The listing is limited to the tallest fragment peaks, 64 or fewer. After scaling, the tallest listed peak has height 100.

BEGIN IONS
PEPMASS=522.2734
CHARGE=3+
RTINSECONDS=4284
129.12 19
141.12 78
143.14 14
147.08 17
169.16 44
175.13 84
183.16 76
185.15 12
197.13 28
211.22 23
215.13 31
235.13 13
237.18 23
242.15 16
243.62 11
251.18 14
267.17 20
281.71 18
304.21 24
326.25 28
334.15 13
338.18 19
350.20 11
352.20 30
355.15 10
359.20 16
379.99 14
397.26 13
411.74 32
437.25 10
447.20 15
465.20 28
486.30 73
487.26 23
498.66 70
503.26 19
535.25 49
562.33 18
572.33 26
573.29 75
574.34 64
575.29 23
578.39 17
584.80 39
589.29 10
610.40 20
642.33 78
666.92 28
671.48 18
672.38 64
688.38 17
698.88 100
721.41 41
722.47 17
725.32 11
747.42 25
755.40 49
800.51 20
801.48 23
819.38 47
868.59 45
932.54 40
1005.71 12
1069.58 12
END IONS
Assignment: APIDVHLM(ox)VSPVDR
Match probability: 99%
Modifications: oxidation on M8 | Theoretical neutral mass: 1563.8079 Da | Precursor error: -6.1 ppm | Explained intensity: 48% | Backbone bonds with an ion: 12 of 13 | Species: Prymnesium parvum
Peaks accounted for: a2 at 141.12, b2 at 169.16, y1 at 175.13, y4++ at 243.62, b4 at 397.26, b8++ at 447.20, y4 at 486.30, y4 13C at 487.26, y13+++ at 498.66, y9++ at 535.25, y5 at 573.29, y10++ at 584.80, b11++ at 589.29, y11++ at 642.33, y6 at 672.38, y12++ at 698.88, y13++ at 747.42, y7 at 819.38, y8 at 932.54, y9 at 1069.58

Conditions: Derived from Prymnesium parvum. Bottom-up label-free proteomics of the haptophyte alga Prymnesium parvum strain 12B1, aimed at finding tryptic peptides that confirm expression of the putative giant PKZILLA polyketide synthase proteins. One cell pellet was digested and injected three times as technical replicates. Conditions of this sample: strain: 12B1; material: lyophilized cell pellet; extract: tryptic peptides (urea/SDS lysate). Proteins were digested with trypsin. Acquisition: HCD on Orbitrap Fusion. Expect fragment mass errors of up to 0.5 m/z.